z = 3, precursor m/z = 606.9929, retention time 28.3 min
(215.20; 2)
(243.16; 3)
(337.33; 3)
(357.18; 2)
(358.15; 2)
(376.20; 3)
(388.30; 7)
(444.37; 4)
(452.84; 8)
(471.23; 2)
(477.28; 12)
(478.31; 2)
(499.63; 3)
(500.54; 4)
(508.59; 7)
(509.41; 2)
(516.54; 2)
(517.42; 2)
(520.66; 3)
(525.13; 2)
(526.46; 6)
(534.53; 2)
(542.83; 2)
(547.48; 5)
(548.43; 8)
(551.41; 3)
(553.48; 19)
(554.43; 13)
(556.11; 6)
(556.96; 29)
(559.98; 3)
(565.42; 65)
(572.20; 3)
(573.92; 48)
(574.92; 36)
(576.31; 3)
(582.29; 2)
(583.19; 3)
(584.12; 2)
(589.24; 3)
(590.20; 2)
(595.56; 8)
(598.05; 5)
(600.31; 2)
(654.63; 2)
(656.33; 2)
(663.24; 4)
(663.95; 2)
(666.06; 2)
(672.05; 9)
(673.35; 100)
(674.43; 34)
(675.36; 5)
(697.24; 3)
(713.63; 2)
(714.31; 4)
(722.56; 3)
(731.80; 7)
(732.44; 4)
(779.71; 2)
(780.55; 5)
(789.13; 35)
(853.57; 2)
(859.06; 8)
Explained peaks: 376.20 is y(3) +NSR, 477.28 is y(4) +T, 576.31 is y(5) +V, 673.35 is y(6) +P, 337.33 is y(6)²⁺, 553.48 is y(7)²⁺ +K[+304.2071], 789.13 is y(11)²⁺, 853.57 is y(12)²⁺ +E, 243.16 is b(2) +LE, 714.31 is b(6), 573.92 is b(7)²⁺ +K[+304.2071], 672.05 is b(9)²⁺ +PV, 722.56 is b(10)²⁺ +T, 583.19 is b(5)-NH3, 478.31 is y(4) M+1, 674.43 is y(6) M+1
Sequence: LENNENK[+304.2071]PVTNSR
Conf.: almost certain
Lower-ranked matches: -
Modified residues: a TMTpro tag on K7
Calculated mass: 1817.9556 Da
Explained intensity: 48%
Bonds covered: 7 of 12
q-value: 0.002
Protein's organism: Homo sapiens

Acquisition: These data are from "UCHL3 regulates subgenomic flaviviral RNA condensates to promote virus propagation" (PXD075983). The sample was sourced from Homo sapiens. Sample conditions: strain: HEK293; material: streptavidin pulldown of cell lysate; extract: biotinylated proteins (BASU proximity labelling, streptavidin enrichment); mixed conditions: ZIKV sfRNA-BoxB or control RNA motif, Zika virus or mock infection. Digested with trypsin. MS2 spectra: CID, acquired on Q Exactive HF. Expect fragment mass errors of up to 0.5 m/z.